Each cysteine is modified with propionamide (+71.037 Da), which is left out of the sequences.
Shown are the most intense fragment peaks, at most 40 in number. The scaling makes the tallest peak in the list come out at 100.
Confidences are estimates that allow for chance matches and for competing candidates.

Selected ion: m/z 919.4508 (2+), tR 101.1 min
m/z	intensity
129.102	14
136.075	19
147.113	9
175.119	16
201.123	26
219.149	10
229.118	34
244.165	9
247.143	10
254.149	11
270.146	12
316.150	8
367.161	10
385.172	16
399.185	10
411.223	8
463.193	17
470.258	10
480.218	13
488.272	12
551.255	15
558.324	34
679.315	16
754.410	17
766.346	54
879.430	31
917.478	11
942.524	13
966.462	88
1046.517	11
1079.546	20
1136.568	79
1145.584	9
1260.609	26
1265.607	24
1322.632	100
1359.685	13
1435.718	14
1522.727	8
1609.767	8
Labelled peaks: {"1322.63": "y12", "966.46": "y8", "1136.57": "y10", "766.35": "y6", "229.12": "b2", "879.43": "y7", "201.12": "a2", "1265.61": "y11", "1079.55": "y9", "463.19": "y3-NH3", "679.32": "y5", "175.12": "y1", "385.17": "b4-H2O", "551.26": "y4", "1435.72": "y13", "480.22": "y3", "316.15": "b3", "1609.77": "y15"}
Best match: VESSLGEGLSLSQAW[+31.9898]SR [0.90]
Modifications: dioxidation on W15
Elemental formula: C77H124N22O30
Calculated mass: 1836.8854 Da
Precursor mass error: +0.9 ppm
Matched intensity: 67%
Measured neutral mass: 1836.887 Da
Residues the ladder does not order: V1-E2, W15-S16

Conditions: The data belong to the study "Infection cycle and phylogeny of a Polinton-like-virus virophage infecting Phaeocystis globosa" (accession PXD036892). Sample details: method: Q Exactive HF. The digestion used trypsin. The technique used to fragment the peptides was HCD.